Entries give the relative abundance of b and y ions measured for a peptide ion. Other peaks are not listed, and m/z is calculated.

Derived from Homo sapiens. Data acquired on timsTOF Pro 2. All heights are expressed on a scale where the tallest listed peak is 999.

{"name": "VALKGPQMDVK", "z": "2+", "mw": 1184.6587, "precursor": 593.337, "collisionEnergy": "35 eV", "ions": [[469.313, 931, "b5"], [492.249, 660, "y4"], [694.425, 999, "b7"], [717.360, 186, "y6"], [774.381, 813, "y7"], [902.476, 931, "y8"], [940.492, 508, "b9"], [1039.560, 694, "b10"]]}

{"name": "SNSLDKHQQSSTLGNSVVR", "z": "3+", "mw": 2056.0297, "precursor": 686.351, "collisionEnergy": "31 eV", "ions": [[455.723, 826, "b8++"], [519.752, 999, "b9++"], [563.268, 493, "b10++"], [574.331, 160, "y5"], [606.784, 284, "b11++"], [631.352, 938, "y6"], [638.336, 530, "y12++"], [645.320, 407, "b6"], [744.436, 382, "y7"], [770.913, 456, "y14++"], [845.484, 444, "y8"], [928.485, 765, "y17++"], [1019.548, 715, "y10"], [1147.607, 321, "y11"]]}

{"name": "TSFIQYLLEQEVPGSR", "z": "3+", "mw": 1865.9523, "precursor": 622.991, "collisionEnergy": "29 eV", "ions": [[319.172, 353, "y3"], [336.155, 323, "b3"], [416.225, 999, "y4"], [449.239, 255, "b4"], [515.294, 488, "y5"], [577.298, 376, "b5"], [644.336, 398, "y6"], [740.361, 473, "b6"], [772.395, 293, "y7"], [853.445, 75, "b7"], [901.437, 158, "y8"], [966.529, 579, "b8"], [1014.521, 323, "y9"], [1095.572, 90, "b9"], [1223.631, 353, "b10"]]}

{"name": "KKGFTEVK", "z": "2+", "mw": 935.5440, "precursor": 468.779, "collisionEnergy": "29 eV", "ions": [[246.181, 303, "y2"], [314.219, 208, "b3"], [375.224, 130, "y3"], [461.287, 382, "b4"], [476.271, 191, "y4"], [562.335, 112, "b5"], [623.340, 167, "y5"], [680.361, 999, "y6"], [691.377, 249, "b6"], [790.446, 344, "b7"], [808.456, 317, "y7"]]}

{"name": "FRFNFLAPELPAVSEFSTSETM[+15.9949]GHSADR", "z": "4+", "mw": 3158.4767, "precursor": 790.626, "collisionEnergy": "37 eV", "ions": [[445.693, 504, "y8++"], [448.215, 228, "y4"], [497.269, 722, "b8++"], [561.790, 524, "b9++"], [565.288, 356, "b4"], [618.332, 524, "b10++"], [642.295, 445, "y6"], [647.770, 376, "y12++"], [712.357, 564, "b5"], [721.304, 247, "y13++"], [825.441, 277, "b6"], [829.342, 297, "y15++"], [896.478, 109, "b7"], [914.394, 643, "y17++"], [962.921, 999, "y18++"], [1106.453, 218, "y10"], [1122.573, 237, "b9"], [1132.510, 465, "y21++"], [1168.029, 386, "y22++"], [1235.657, 109, "b10"], [1294.533, 109, "y12"], [1570.644, 228, "y14"]]}

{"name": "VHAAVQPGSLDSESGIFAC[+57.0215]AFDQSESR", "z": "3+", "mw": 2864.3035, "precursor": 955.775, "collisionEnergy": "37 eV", "ions": [[262.151, 114, "y2"], [391.194, 270, "y3"], [478.226, 489, "y4"], [550.227, 999, "y9++"], [581.796, 354, "b12++"], [585.746, 572, "y10++"], [606.284, 593, "y5"], [606.336, 843, "b6"], [646.318, 385, "b13++"], [659.280, 448, "y11++"], [689.833, 728, "b14++"], [718.344, 291, "b15++"], [721.311, 312, "y6"], [744.333, 146, "y13++"], [760.410, 125, "b8"], [774.886, 677, "b16++"], [847.442, 416, "b9"], [868.380, 500, "y7"], [883.939, 125, "b18++"], [939.417, 281, "y8"], [953.400, 583, "y17++"], [963.954, 437, "b19++"], [999.473, 364, "b20++"], [1073.007, 250, "b21++"], [1075.553, 437, "b11"], [1099.447, 260, "y9"], [1130.495, 125, "y21++"], [1170.484, 749, "y10"], [1238.066, 125, "b24++"], [1291.628, 364, "b13"], [1302.587, 312, "b25++"], [1317.553, 822, "y11"], [1430.637, 104, "y12"], [1487.658, 208, "y13"], [1548.765, 114, "b16"], [1695.834, 448, "b17"]]}

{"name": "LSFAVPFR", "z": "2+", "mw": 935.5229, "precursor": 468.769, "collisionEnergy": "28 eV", "ions": [[322.187, 156, "y2"], [419.229, 412, "b4"], [419.240, 633, "y3"], [518.297, 115, "b5"], [518.309, 748, "y4"], [589.346, 999, "y5"], [736.414, 638, "y6"], [823.446, 688, "y7"]]}

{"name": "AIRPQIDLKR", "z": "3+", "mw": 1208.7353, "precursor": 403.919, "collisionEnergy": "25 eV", "ions": [[303.214, 342, "y2"], [341.230, 400, "b3"], [416.298, 812, "y3"], [438.282, 187, "b4"], [513.314, 561, "y8++"], [518.319, 483, "b9++"], [531.325, 999, "y4"], [566.341, 754, "b5"], [569.856, 857, "y9++"], [644.409, 187, "y5"], [679.425, 380, "b6"], [794.452, 277, "b7"], [869.520, 77, "y7"]]}

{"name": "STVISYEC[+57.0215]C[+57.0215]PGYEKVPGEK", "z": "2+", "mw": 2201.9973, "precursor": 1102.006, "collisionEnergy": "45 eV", "ions": [[288.155, 657, "b3"], [401.239, 329, "b4"], [430.230, 999, "y4"], [488.271, 410, "b5"], [651.335, 342, "b6"], [786.436, 383, "y7"], [1103.573, 178, "y10"], [1263.604, 301, "y11"], [1423.634, 192, "y12"], [1546.619, 410, "b13"]]}

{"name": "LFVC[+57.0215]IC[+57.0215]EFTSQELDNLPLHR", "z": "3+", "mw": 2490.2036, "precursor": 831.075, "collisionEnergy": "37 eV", "ions": [[261.160, 250, "b2"], [360.228, 365, "b3"], [425.262, 165, "y3"], [489.280, 205, "y8++"], [520.259, 65, "b4"], [522.315, 999, "y4"], [553.801, 55, "y9++"], [633.343, 295, "b5"], [635.399, 220, "y5"], [711.870, 569, "y12++"], [749.442, 285, "y6"], [785.405, 60, "y13++"], [849.926, 110, "y14++"], [864.469, 300, "y7"], [929.941, 699, "y15++"], [977.553, 544, "y8"], [986.483, 240, "y16++"], [1066.499, 500, "y17++"], [1106.595, 175, "y9"], [1116.033, 320, "y18++"], [1170.532, 120, "b9"], [1189.567, 55, "y19++"], [1234.654, 140, "y10"], [1321.686, 60, "y11"], [1422.734, 340, "y12"], [1569.802, 55, "y13"], [1627.750, 55, "b13"]]}

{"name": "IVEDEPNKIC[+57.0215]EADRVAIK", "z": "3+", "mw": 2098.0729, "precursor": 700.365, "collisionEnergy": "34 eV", "ions": [[331.234, 90, "y3"], [342.202, 198, "b3"], [386.737, 101, "y7++"], [430.302, 42, "y4"], [451.259, 55, "y8++"], [457.229, 184, "b4"], [531.274, 250, "y9++"], [586.272, 90, "b5"], [586.404, 76, "y5"], [587.816, 101, "y10++"], [651.864, 83, "y11++"], [683.325, 87, "b6"], [701.430, 35, "y6"], [708.885, 97, "y12++"], [757.411, 250, "y13++"], [772.468, 35, "y7"], [821.933, 489, "y14++"], [879.446, 409, "y15++"], [884.930, 76, "b15++"], [901.510, 94, "y8"], [920.449, 69, "b16++"], [943.967, 999, "y16++"], [976.991, 118, "b17++"], [993.502, 323, "y17++"], [1038.547, 139, "b9"], [1061.541, 187, "y9"], [1174.625, 225, "y10"], [1302.720, 42, "y11"], [1416.763, 42, "y12"], [1513.816, 212, "y13"]]}

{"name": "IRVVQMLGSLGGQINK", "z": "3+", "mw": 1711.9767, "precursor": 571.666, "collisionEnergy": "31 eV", "ions": [[374.240, 766, "y3"], [468.329, 137, "b4"], [559.320, 999, "y5"], [596.388, 602, "b5"], [616.341, 287, "y6"], [670.379, 301, "b13++"], [727.428, 671, "b6"], [729.425, 150, "y7"], [873.479, 630, "y9"], [984.566, 465, "b9"]]}